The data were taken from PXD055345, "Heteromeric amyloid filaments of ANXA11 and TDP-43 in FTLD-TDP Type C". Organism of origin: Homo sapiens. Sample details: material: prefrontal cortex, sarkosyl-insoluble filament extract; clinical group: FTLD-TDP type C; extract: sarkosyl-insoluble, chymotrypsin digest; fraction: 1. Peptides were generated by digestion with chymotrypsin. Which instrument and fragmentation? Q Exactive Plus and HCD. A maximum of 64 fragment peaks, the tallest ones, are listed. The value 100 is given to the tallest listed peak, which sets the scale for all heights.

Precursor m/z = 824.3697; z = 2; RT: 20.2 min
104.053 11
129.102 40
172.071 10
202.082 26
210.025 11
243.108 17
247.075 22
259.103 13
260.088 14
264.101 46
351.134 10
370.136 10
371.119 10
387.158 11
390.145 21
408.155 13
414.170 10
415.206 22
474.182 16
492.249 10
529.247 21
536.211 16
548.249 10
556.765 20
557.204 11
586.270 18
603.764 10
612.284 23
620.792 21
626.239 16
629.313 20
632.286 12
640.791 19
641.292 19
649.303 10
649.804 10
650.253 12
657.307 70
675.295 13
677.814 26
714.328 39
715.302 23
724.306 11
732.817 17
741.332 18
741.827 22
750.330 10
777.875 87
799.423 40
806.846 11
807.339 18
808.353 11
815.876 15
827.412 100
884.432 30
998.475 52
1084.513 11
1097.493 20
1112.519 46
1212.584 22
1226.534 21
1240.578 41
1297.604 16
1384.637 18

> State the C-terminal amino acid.
Methionine, symbol M.

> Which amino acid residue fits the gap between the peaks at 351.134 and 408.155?
For a gap of 57.021, the match is glycine (G), with residue mass 57.021.

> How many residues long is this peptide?
The peptide has 18 residues.

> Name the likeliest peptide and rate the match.
GNSRGGGAGLGNNQGSNM
Estimated confidence: 0.99

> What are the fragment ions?
Imm-M = 104.053; b2 = 172.071; NS internal = 202.082; NQ internal = 243.108; y2-17 = 247.075; b3 = 259.103; y2 = 264.101; y3 = 351.134; y4-18 = 390.145; y4 = 408.155; GNNQ internal = 414.170; b4 = 415.206; b6 = 529.247; y5 = 536.211; b13-17^2+ = 548.249; b13^2+ = 556.765; b7 = 586.270; b14-17^2+ = 612.284; b14^2+ = 620.792; a8 = 629.313; b15-17^2+ = 640.791; b15-17^2+ isotope = 641.292; b15^2+ = 649.303; b15^2+ isotope = 649.804; y6 = 650.253; b8 = 657.307; b9 = 714.328; b17-17^2+ = 741.332; b17-17^2+ isotope = 741.827; a10 = 799.423; b10 = 827.412; b11 = 884.432; b12 = 998.475; b13 = 1112.519; a14 = 1212.584; b14 = 1240.578; b15 = 1297.604; b16 = 1384.637

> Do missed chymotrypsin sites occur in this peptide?
The sequence shows 1: after L10.